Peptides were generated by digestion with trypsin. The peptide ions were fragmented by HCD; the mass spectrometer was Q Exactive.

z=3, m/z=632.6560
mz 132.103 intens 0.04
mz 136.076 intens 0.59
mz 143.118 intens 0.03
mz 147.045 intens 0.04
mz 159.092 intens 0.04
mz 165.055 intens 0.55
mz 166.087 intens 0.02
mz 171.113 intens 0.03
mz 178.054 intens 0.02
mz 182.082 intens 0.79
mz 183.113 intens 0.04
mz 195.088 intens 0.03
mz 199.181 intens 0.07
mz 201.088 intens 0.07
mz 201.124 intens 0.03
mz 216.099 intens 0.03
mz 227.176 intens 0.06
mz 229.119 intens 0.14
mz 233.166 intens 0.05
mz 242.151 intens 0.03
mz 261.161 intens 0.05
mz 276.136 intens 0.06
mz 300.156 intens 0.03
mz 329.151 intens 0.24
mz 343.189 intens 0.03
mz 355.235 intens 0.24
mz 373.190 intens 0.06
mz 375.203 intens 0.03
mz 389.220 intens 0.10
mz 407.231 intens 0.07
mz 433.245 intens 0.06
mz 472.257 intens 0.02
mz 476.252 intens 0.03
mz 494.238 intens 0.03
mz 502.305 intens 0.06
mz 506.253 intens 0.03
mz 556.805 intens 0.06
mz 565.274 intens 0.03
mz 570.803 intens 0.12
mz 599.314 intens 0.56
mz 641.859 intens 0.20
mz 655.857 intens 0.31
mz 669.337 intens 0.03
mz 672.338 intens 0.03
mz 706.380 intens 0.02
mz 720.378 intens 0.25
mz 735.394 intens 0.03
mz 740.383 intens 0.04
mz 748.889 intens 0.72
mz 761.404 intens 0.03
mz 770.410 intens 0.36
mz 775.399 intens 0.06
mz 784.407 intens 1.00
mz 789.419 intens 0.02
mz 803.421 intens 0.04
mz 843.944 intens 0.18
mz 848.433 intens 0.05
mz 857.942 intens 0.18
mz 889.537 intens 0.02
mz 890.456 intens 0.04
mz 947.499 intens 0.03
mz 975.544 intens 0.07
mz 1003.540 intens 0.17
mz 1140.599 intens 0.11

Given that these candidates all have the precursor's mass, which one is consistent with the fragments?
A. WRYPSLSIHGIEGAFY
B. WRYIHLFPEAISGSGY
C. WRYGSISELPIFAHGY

Best fit: A

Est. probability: 0.99
Labelled peaks: imm. Y at 136.076 | internal GI-CO at 143.118 | imm. W at 159.092 | internal GI at 171.113 | y1 at 182.082 | internal SL-H2O at 183.113 | internal HG at 195.088 | internal SL at 201.124 | internal GAF at 276.136 | internal GIE at 300.156 | y2 at 329.151 | b2 at 343.189 | b3 at 506.253 | b9^2 at 570.803 | b10^2 at 599.314 | b11^2 at 655.857 | b12^2 at 720.378 | b13^2 at 748.889 | b14-H2O^2 at 775.399 | b14^2 at 784.407 | b6 at 803.421 | b15^2 at 857.942 | b7 at 890.456 | a8 at 975.544 | b8 at 1003.540 | b9 at 1140.599